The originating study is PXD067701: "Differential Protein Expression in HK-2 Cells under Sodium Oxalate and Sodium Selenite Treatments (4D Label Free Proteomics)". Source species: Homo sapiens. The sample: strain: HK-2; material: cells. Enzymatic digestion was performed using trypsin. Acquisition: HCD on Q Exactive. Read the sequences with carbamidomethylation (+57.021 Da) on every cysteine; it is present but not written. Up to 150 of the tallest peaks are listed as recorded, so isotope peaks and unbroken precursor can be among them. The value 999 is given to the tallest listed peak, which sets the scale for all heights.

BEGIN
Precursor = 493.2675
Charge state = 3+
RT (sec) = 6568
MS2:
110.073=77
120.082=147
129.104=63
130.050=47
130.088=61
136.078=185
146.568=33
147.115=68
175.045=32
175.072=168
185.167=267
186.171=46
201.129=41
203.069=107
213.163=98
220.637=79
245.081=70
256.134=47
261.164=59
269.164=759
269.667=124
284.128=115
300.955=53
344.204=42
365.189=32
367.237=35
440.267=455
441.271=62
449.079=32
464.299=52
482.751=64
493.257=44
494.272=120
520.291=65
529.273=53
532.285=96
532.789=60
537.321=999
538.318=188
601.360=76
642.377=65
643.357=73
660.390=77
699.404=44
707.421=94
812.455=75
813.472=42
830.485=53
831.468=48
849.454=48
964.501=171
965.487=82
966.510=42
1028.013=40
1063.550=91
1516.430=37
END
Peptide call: DSVIVDTFHGLFK
Confidence: 0.90
Mods: none | Elemental formula: C69H104N16O20 | Monoisotopic mass: 1476.7613 Da | Mass error: +13.1 ppm | Backbone bonds with an ion: 7 of 12 | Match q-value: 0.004 | Residues whose order the peaks leave open: D1-S2, V3-I4, T7-F8, G10-F12
Fragment assignments:
147.115	y1
464.299	y4
601.360	y5
849.454	y7
964.501	y8
482.751	y8^2
1063.550	y9
532.285	y9^2
203.069	b2
129.104	y1-18
130.088	y1-17
831.468	y7-18
284.128	b3-18
175.072	a2
110.073	imm H
120.082	imm F
532.789	y9^2 13C